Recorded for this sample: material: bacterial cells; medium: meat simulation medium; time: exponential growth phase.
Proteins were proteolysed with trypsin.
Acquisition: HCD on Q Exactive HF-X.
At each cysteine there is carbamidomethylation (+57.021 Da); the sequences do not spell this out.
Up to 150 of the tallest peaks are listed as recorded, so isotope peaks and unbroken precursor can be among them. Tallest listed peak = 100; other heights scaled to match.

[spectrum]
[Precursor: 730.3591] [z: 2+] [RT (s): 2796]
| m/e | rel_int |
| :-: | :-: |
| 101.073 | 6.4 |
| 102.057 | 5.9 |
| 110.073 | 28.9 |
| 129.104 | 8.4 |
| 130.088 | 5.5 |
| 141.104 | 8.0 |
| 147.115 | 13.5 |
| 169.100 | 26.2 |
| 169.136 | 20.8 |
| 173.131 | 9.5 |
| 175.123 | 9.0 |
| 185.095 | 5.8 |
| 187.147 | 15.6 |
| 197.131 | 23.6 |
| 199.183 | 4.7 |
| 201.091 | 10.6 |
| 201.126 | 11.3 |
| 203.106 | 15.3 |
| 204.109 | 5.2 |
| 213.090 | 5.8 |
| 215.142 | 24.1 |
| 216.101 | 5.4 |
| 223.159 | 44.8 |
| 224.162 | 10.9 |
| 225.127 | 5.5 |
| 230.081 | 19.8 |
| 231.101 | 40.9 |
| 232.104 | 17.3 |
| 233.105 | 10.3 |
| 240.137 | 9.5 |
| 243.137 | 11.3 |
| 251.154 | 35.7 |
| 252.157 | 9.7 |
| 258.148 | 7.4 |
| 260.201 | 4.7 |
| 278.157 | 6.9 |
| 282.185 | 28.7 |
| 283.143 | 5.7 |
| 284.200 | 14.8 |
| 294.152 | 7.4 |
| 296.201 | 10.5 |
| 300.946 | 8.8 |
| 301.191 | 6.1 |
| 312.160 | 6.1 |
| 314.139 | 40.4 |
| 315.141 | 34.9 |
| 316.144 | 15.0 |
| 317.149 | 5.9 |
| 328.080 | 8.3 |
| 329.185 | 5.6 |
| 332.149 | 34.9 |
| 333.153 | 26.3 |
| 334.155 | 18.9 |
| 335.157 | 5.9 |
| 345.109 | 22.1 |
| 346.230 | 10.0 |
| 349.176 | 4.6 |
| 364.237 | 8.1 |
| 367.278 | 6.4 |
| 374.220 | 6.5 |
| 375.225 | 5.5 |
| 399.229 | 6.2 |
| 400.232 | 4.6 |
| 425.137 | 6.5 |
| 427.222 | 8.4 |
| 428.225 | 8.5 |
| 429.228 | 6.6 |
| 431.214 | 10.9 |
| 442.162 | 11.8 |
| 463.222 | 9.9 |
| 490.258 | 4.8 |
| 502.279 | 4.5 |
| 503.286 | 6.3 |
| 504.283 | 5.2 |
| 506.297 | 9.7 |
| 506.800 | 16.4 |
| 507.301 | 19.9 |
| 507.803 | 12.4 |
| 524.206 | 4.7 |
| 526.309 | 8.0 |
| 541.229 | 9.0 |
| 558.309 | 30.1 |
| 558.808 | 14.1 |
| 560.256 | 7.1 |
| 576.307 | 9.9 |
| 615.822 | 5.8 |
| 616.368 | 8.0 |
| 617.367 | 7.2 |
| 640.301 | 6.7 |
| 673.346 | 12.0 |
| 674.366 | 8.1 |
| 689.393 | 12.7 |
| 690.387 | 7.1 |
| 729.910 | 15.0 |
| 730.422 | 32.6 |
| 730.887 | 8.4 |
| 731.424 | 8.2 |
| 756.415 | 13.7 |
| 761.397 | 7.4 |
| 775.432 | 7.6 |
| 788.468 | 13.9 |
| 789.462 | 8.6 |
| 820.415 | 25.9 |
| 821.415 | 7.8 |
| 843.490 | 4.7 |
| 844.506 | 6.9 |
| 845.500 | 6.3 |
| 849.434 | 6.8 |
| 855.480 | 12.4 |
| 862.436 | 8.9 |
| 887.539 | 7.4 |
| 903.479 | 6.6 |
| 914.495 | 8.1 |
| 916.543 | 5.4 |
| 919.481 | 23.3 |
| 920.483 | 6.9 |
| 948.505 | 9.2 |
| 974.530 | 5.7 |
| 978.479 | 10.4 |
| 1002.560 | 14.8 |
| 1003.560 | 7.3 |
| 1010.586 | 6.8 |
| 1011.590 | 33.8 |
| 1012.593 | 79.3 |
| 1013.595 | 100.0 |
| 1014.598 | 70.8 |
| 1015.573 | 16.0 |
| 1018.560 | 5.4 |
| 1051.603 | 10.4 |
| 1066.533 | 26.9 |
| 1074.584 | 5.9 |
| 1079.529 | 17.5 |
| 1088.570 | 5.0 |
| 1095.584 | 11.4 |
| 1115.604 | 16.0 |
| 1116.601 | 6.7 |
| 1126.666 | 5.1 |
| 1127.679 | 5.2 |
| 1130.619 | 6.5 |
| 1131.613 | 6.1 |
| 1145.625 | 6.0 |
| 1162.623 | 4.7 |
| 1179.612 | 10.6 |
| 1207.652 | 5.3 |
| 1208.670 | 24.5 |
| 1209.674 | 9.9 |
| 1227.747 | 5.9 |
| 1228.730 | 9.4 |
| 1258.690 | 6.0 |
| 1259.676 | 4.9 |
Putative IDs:
* DNDPVVFLEHM[+15.9949]K [99%]
Elemental formula: C64H98N16O21S | Monoisotopic mass: 1458.6813 Da | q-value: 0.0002 | Neutral mass: 1458.704 Da | Order taken from the database: D1-N2
Matched peaks: 558.309 (y9^2) | 110.073 (imm(H)) | 820.415 (y6) | 919.481 (y7) | 345.109 (b3) | 230.081 (b2) | 1115.604 (y9) | 558.808 (y9^2+i) | 756.415 (y6-64) | 147.115 (y1) | 855.480 (y7-64) | 673.346 (y5) | 442.162 (b4) | 431.214 (y3) | 1051.603 (y9-64) | 541.229 (b5) | 129.104 (y1-18) | 328.080 (b3-17) | 526.309 (y9-64^2) | 821.415 (y6+i) | 294.152 (y2) | 560.256 (y4) | 920.483 (y7+i) | 1116.601 (y9+i) | 640.301 (b6) | 425.137 (b4-17) | 102.057 (imm(E)) | 615.822 (y10^2) | 130.088 (y1-17) | 1018.560 (y8) | 524.206 (b5-17)
Probably mixed in: LSGAQDVVLLNSDK, charge 2, m/z 729.90; its peaks: 201.126 (b2) | 258.148 (b3) | 329.185 (b4) | 349.176 (y3) | 463.222 (y4) | 576.307 (y5) | 689.393 (y6) | 1002.560 (y9) | 1130.619 (y10)